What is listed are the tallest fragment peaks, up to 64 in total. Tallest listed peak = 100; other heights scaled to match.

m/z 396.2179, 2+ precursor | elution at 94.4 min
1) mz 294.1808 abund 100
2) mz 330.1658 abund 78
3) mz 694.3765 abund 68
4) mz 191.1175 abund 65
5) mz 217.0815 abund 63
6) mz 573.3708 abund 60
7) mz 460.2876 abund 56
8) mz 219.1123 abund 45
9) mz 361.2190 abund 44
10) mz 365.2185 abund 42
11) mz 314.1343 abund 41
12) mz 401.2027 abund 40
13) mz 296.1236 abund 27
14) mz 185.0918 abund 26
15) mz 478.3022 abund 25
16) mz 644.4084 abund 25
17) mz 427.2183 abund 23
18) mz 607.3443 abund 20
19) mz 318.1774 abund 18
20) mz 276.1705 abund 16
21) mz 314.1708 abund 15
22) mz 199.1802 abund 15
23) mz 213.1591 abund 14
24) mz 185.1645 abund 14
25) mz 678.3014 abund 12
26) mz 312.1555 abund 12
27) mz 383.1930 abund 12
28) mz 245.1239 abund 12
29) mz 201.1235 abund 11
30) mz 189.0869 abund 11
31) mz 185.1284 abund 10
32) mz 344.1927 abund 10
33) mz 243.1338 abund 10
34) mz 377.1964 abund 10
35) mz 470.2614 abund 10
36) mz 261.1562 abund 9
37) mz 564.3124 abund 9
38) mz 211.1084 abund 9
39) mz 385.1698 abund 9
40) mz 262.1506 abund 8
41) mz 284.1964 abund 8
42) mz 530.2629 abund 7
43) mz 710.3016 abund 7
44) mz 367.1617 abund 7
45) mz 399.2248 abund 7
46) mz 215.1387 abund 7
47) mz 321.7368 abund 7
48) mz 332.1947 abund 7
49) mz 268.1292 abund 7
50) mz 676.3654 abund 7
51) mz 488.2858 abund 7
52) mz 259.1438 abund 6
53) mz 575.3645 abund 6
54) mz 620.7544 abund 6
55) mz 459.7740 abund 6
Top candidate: PSELAFK, probability 99%
PTMs: none | Theoretical neutral mass: 790.4225 Da | Intensity explained: 46% | Backbone bonds with an ion: 5 of 6 | Protein: magnesium chelatase (CT1955, H2VFJ5) | Residues: 913-919 | Organism: Chlorobaculum tepidum | Specificity: one end was not made by the enzyme
Explained peaks:
1) mz 294.1808 abund 100 [y2]
2) mz 330.1658 abund 78 [internal SEL]
3) mz 694.3765 abund 68 [y6]
4) mz 191.1175 abund 65 [?]
5) mz 217.0815 abund 63 [?]
6) mz 573.3708 abund 60 [?]
7) mz 460.2876 abund 56 [?]
8) mz 219.1123 abund 45 [?]
9) mz 361.2190 abund 44 [?]
10) mz 365.2185 abund 42 [y3]
11) mz 314.1343 abund 41 [b3]
12) mz 401.2027 abund 40 [internal SELA]
13) mz 296.1236 abund 27 [b3-H2O]
14) mz 185.0918 abund 26 [b2]
15) mz 478.3022 abund 25 [y4]
16) mz 644.4084 abund 25 [?]
17) mz 427.2183 abund 23 [b4]
18) mz 607.3443 abund 20 [y5]
19) mz 318.1774 abund 18 [?]
20) mz 276.1705 abund 16 [y2-H2O]
21) mz 314.1708 abund 15 [internal ELA]
22) mz 199.1802 abund 15 [?]
23) mz 213.1591 abund 14 [?]
24) mz 185.1645 abund 14 [?]
25) mz 678.3014 abund 12 [?]
26) mz 312.1555 abund 12 [internal SEL-H2O]
27) mz 383.1930 abund 12 [?]
28) mz 245.1239 abund 12 [?]
29) mz 201.1235 abund 11 [?]
30) mz 189.0869 abund 11 [?]
31) mz 185.1284 abund 10 [?]
32) mz 344.1927 abund 10 [?]
33) mz 243.1338 abund 10 [?]
34) mz 377.1964 abund 10 [?]
35) mz 470.2614 abund 10 [?]
36) mz 261.1562 abund 9 [?]
37) mz 564.3124 abund 9 [?]
38) mz 211.1084 abund 9 [?]
39) mz 385.1698 abund 9 [?]
40) mz 262.1506 abund 8 [?]
41) mz 284.1964 abund 8 [?]
42) mz 530.2629 abund 7 [?]
43) mz 710.3016 abund 7 [?]
44) mz 367.1617 abund 7 [?]
45) mz 399.2248 abund 7 [a4]
46) mz 215.1387 abund 7 [?]
47) mz 321.7368 abund 7 [?]
48) mz 332.1947 abund 7 [internal LAF]
49) mz 268.1292 abund 7 [?]
50) mz 676.3654 abund 7 [y6-H2O]
51) mz 488.2858 abund 7 [?]
52) mz 259.1438 abund 6 [?]
53) mz 575.3645 abund 6 [?]
54) mz 620.7544 abund 6 [?]
55) mz 459.7740 abund 6 [?]

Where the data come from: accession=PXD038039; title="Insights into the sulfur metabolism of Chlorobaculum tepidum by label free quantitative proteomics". The sample was taken from Chlorobaculum tepidum TLS. The sample: material: whole cell lysate; time: 20 hours post incubation. The peptides come from proteins digested with trypsin. Fragmentation by HCD.